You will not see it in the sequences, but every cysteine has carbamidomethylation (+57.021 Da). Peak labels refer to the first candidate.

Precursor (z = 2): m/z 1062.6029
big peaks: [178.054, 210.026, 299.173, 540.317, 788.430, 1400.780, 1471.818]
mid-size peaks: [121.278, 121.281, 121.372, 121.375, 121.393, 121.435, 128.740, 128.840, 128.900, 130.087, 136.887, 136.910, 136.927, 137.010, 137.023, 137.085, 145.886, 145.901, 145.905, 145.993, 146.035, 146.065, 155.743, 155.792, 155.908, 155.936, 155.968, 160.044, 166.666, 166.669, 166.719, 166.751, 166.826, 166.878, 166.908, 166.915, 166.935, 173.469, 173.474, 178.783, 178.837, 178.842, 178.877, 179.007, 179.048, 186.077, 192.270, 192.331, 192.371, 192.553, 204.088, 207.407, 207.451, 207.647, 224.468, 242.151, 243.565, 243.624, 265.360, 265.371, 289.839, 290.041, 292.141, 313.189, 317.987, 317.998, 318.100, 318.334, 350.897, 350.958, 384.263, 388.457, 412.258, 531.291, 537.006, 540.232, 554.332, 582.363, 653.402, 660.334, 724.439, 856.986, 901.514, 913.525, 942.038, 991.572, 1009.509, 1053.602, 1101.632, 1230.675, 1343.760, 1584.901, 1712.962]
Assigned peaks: 531.291: y4, 660.334: y5, 788.430: y6, 901.514: y7, 1101.632: y9, 1230.675: y10, 1343.760: y11, 1400.780: y12, 1471.818: y13, 1584.901: y14, 1712.962: y15, 856.986: y15++, 913.525: y16++, 942.038: y17++, 991.572: y18++, 242.151: b3, 299.173: b4, 412.258: b5, 540.317: b6, 653.402: b7, 724.439: b8, 130.087: y1-NH3, 384.263: a5, 1053.602: prec-H2O++, 313.189: QIA internal
Putative peptide: AAVGIQIAGLETVIKEQQQK [0.99]
Modified residues: none
Formula: C93H162N26O30
Monoisotopic mass: 2123.1950 Da
Bonds covered: 14 of 19
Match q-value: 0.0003
Species: Kuenenia stuttgartiensis

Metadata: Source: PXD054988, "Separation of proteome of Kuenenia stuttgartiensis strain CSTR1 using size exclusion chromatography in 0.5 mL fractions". Species: Candidatus Kuenenia stuttgartensis. Recorded for this sample: run type: fraction series; strain: CSTR1; material: cell extract; extract: size exclusion fraction F3 (0.5 mL); fraction: F3. The digest was prepared with trypsin. Spectra were recorded on Orbitrap Fusion using HCD fragmentation.